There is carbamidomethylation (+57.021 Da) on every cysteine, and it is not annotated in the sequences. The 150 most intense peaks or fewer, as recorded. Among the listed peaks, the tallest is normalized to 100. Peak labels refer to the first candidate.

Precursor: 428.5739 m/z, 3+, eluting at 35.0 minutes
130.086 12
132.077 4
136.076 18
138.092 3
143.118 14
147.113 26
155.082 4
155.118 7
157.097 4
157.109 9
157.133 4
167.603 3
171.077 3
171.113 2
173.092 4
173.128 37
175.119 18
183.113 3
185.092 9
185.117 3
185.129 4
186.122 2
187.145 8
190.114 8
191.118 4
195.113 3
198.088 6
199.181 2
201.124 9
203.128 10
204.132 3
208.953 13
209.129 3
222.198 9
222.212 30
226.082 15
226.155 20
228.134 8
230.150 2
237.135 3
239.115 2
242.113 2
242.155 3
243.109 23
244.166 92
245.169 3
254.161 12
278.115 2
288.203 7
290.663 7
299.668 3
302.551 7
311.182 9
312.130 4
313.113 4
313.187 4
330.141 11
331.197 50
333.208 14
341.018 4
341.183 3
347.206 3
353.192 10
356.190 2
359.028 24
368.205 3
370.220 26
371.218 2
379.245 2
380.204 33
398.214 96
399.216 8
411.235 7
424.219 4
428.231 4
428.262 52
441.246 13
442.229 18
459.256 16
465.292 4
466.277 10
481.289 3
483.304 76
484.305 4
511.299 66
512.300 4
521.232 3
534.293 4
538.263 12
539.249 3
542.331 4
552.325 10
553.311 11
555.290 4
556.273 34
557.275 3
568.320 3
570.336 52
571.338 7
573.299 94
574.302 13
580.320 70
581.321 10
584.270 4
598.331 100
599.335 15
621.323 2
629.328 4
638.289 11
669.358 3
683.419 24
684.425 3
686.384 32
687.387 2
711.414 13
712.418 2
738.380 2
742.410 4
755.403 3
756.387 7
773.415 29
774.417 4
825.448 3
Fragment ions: 147.113 = y1 +K | 244.166 = y2 +P | 331.197 = y3 +S | 459.256 = y4 +Q | 573.299 = y5 +N | 686.384 = y6 +L | 773.415 = y7 +S | 254.161 = b2 +RP | 311.182 = b3 +G | 398.214 = b4 +S | 511.299 = b5 +L | 598.331 = b6 +S | 299.668 = b6²⁺ | 711.414 = b7 +L | 130.086 = y1-NH3 | 226.155 = y2-H2O | 313.187 = y3-H2O | 157.097 = y3-H2O²⁺ | 441.246 = y4-H2O | 442.229 = y4-NH3 | 555.290 = y5-H2O | 556.273 = y5-NH3 | 669.358 = y6-NH3 | 755.403 = y7-H2O | 756.387 = y7-NH3 | 237.135 = b2-NH3 | 380.204 = b4-H2O | 580.320 = b6-H2O | 290.663 = b6-H2O²⁺ | 347.206 = b7-H2O²⁺ | 370.220 = a4 | 483.304 = a5 | 570.336 = a6 | 683.419 = a7 | 155.082 = int PG | 173.128 = int SL-CO | 183.113 = int SL-H2O | 185.092 = int SP | 201.124 = int SL | 228.134 = int LN | 242.113 = int PGS | 243.109 = int NQ | 312.130 = int NQS-H2O | 330.141 = int NQS | 356.190 = int LNQ | 245.169 = y2+i | 399.216 = b4+i | 484.305 = a5+i | 512.300 = b5+i | 557.275 = y5-NH3+i | 571.338 = a6+i | 574.302 = y5+i | 581.321 = b6-H2O+i | 599.335 = b6+i | 684.425 = a7+i | 687.387 = y6+i | 712.418 = b7+i | 774.417 = y7+i
Possible peptides:
1. RPGSLSLNQSPK 0.99
Mods: none
Molecular formula: C54H94N18O18
Calculated monoisotopic mass: 1282.6993 Da
Explained intensity: 73%
Protein match: Coatomer subunit alpha-2 (KK1_023071, A0A151T0S4)
Protein positions: 358-369
Taxon: Cajanus cajan
Observed mass: 1282.700 Da
Residues whose order the peaks leave open: R1-P2

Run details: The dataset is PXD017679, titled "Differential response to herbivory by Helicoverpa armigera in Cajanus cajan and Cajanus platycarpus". Organism(s): Cajanus cajan. The sample: material: leaf. Protease used: trypsin. Source instrument: Q Exactive HF.